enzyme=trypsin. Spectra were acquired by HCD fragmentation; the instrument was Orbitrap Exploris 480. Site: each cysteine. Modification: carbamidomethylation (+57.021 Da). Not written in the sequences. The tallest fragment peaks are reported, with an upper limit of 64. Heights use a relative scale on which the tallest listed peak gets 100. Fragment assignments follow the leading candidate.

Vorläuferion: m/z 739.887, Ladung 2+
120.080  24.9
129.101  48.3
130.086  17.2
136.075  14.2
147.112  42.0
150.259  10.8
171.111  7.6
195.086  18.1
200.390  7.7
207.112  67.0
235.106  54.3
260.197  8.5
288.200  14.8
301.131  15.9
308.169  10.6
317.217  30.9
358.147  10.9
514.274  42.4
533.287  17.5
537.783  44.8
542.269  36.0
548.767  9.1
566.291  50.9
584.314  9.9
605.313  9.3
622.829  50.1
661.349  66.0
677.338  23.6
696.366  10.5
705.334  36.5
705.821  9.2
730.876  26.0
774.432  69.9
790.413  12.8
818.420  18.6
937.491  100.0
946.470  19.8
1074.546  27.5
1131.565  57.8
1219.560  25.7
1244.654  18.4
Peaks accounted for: {"y1": 147.112, "y2": 260.197, "y3": 317.217, "y5": 533.287, "y7": 661.349, "y8": 774.432, "y9": 937.491, "y10": 1074.546, "y10++": 537.783, "y11": 1131.565, "y11++": 566.291, "y12": 1244.654, "y12++": 622.829, "y13++": 696.366, "b2": 235.106, "b5": 542.269, "b6": 705.334, "b7": 818.420, "b9": 946.470, "b12": 1219.560, "y1-H2O": 129.101, "y1-NH3": 130.086, "a2": 207.112, "a5": 514.274, "a6": 677.338, "precursor-H2O++": 730.876, "int(LG)": 171.111, "int(GH)": 195.086, "int(LGH)": 308.169, "int(GHY)": 358.147, "imm. F": 120.080, "imm. Y": 136.075}
Ranked matches:
- SFLGHYIGASEGLK: 99%
Modified residues: none
Elemental formula: C68H103N17O20
Bonds covered: 11 of 13